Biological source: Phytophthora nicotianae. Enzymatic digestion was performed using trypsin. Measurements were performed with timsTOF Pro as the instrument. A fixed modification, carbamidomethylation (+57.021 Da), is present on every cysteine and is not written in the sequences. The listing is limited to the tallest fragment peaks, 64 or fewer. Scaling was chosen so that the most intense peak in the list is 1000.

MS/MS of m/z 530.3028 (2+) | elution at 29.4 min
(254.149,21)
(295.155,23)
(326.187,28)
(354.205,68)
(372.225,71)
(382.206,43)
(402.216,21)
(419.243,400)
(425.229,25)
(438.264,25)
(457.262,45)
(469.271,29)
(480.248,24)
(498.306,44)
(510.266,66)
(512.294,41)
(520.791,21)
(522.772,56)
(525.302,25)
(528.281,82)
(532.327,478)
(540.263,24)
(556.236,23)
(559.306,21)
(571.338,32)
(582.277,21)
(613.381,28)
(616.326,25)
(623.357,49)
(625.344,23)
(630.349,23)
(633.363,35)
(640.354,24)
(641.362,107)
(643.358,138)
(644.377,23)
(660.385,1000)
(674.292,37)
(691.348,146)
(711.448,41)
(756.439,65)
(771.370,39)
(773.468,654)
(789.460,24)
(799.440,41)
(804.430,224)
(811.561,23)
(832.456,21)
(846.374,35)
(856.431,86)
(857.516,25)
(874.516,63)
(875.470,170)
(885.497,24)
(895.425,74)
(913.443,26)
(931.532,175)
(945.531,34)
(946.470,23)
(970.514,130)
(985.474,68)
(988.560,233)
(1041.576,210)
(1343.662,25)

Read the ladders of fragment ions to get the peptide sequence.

For precursor m/z 530.3028 and charge 2+: neutral mass 1058.591 Da.

With water plus a proton (19.018) as the starting point, the y ladder from the C-terminus reads:
y 419.243: +400.225 = a gap, left open
y 532.327: +113.084 = L/I
y 660.385: +128.058 = Q
y 773.468: +113.083 = L/I
y 874.516: +101.048 = T
y 931.532: +57.016 = G
y 988.560: +57.028 = G
Intact peptide (MH+) less the final y ion: 71.04 = A

From a start of one proton (1.007), the b ions read from the N-terminal end:
b 528.281: +527.274 = a gap, left open
b 641.362: +113.081 = L/I
b 885.497: +244.135 = a gap that fits F + P, or L/I + M (order open)
Gap from the last b ion to MH+ - H2O: 156.09 = R

From these steps alone: AGGTLQL{244.135}R. Mass does not tell L from I, so L stands for either.

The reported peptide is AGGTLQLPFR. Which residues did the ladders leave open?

244.135 Da is PF, whose residues add up to 244.121.
The whole peptide comes to 1058.587 Da, against 1058.591 measured.

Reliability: 99%
Labelled peaks: 382.206: b5-H2O, 402.216: y3-NH3, 419.243: y3, 457.262: y8-H2O²⁺, 510.266: b6-H2O, 528.281: b6, 532.327: y4, 623.357: b7-H2O, 641.362: b7, 643.358: y5-NH3, 660.385: y5, 756.439: y6-NH3, 773.468: y6, 874.516: y7, 885.497: b9, 931.532: y8, 988.560: y9